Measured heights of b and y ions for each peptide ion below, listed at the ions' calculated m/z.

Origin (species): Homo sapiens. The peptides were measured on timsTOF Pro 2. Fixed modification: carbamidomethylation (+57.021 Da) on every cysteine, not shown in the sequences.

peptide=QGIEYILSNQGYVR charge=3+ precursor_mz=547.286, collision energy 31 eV
311.669 92 y5^2+
428.214 93 b4
437.251 88 y3
494.272 10 y4
591.277 81 b5
622.331 90 y5
704.361 100 b6
736.374 61 y6
823.406 77 y7

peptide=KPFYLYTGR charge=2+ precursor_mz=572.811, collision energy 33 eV
333.188 51 y3
373.223 52 b3
496.251 62 y4
609.336 72 y5
772.399 96 y6
812.434 37 b6
919.467 76 y7
1016.520 100 y8

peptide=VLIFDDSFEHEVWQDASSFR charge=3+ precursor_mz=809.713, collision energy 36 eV
213.160 19 b2
326.244 23 b3
341.661 24 y6^2+
405.691 3 y7^2+
409.219 10 y3
473.312 24 b4
496.251 26 y4
498.730 27 y8^2+
548.265 24 y9^2+
567.289 34 y5
588.339 18 b5
666.809 21 b11^2+
681.315 7 y11^2+
682.315 61 y6
703.366 13 b6
716.343 31 b12^2+
745.837 20 y12^2+
809.383 19 b13^2+
810.374 45 y7
819.371 14 y13^2+
862.887 28 y14^2+
873.412 22 b14^2+
920.400 22 y15^2+
977.914 44 y16^2+
996.453 28 y8
1051.448 100 y17^2+
1053.476 28 b18^2+
1095.522 12 y9
1107.990 80 y18^2+
1164.532 12 y19^2+
1224.564 6 y10
1361.623 3 y11
1431.679 12 b12

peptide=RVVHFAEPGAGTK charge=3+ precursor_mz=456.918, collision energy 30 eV
355.245 47 b3
355.708 100 b6^2+
420.230 90 b7^2+
433.241 75 y5
492.304 38 b4
497.267 90 b9^2+
530.293 60 y6
639.373 56 b5
659.336 46 y7
710.410 88 b6
839.452 51 b7

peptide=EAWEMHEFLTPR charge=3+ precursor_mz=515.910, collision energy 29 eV
272.172 20 y2
373.219 50 y3
450.240 26 y7^2+
486.303 51 y4
515.761 57 y8^2+
580.282 84 y9^2+
633.372 48 y5
673.322 53 y10^2+
762.414 87 y6
899.473 100 y7
1030.514 49 y8
1159.556 32 y9